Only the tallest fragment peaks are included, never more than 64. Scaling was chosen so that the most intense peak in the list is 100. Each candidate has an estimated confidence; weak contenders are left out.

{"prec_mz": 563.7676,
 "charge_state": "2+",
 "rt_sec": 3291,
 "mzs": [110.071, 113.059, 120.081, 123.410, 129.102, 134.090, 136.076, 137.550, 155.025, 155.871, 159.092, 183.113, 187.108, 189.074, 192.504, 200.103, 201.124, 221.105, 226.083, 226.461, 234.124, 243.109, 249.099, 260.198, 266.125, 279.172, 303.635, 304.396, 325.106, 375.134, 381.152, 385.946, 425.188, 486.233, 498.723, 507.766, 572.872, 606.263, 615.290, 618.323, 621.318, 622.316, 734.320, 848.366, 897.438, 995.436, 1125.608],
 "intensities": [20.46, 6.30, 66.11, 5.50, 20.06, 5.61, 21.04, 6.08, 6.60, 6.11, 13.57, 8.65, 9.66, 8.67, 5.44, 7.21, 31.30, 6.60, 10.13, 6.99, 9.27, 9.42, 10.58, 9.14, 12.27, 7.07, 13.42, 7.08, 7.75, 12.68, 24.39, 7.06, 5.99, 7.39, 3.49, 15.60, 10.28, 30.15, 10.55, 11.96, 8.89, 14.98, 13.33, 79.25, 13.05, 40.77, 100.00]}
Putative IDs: {"HQDPQQNFL": "99%"}
Molecular formula: C49H71N15O16; Calculated mass: 1125.5203 Da; Error: +0.3 ppm; Intensity explained: 44%; Bonds covered: 6 of 8; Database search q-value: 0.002; Source protein: Bifunctional peptidase and arginyl-hydroxylase JMJD5 (KDM8, Q8N371); Residues: 321-329; Organism: Homo sapiens; Residues the ladder does not order: H1-Q2, P4-Q5
Labelled peaks: 279.17 [y2] | 266.13 [b2] | 381.15 [b3] | 606.26 [b5] | 303.64 [b5^2] | 734.32 [b6] | 848.37 [b7] | 995.44 [b8] | 249.10 [b2-17] | 243.11 [internal-QN] | 615.29 [internal-PQQNF] | 110.07 [Imm-H] | 120.08 [Imm-F]

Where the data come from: Sampled organism(s): Homo sapiens. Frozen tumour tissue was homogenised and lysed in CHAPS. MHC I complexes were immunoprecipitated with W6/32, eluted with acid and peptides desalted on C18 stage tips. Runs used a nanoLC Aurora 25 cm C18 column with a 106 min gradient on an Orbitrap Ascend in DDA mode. Sample conditions: material: primary tumor tissue (colon); clinical group: colorectal adenocarcinoma; extract: HLA class I peptides (W6/32 immunoprecipitation). The peptides under study were measured in the absence of a protease digestion step. Acquisition was done on Orbitrap Ascend.